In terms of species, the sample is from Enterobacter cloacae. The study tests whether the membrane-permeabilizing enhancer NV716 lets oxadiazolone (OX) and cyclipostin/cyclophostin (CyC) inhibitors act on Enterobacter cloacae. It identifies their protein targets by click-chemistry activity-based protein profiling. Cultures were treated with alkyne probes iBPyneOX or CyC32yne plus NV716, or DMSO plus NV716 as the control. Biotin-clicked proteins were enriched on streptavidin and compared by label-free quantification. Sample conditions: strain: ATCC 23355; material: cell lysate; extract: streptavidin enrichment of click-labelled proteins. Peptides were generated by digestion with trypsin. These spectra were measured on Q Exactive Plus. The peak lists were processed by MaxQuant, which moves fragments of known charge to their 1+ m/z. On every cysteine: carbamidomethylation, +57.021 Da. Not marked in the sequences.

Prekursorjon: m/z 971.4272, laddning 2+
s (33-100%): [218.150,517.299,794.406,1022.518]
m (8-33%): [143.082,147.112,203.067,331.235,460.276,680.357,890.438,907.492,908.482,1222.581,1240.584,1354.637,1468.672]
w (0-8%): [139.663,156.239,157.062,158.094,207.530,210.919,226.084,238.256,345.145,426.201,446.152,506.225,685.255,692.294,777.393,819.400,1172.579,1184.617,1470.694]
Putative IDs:
* AASDENNW[Dioxidation]DLNYGEIAK: probable
Modified residues: dioxidation on W8
Formula: C82H120N22O33
Mass error: +0.5 ppm
Explained intensity: 80%
Backbone bonds with an ion: 14 of 16
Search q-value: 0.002
Neutral mass: 1940.840 Da
Order taken from the database: S3-D4
Fragment annotation: y_1 at 147.112, y_2 at 218.150, y_3 at 331.235, y_4 at 460.276, y_5 at 517.299, y_6 at 680.357, y_7 at 794.406, y_8 at 907.492, y_9 at 1022.518, y_10 at 1240.584, y_11 at 1354.637, y_12 at 1468.672, b_2 at 143.082, b_4 at 345.145, y_10-H2O at 1222.581, internal SD at 203.067, internal SDEN at 446.152, internal DLNY at 506.225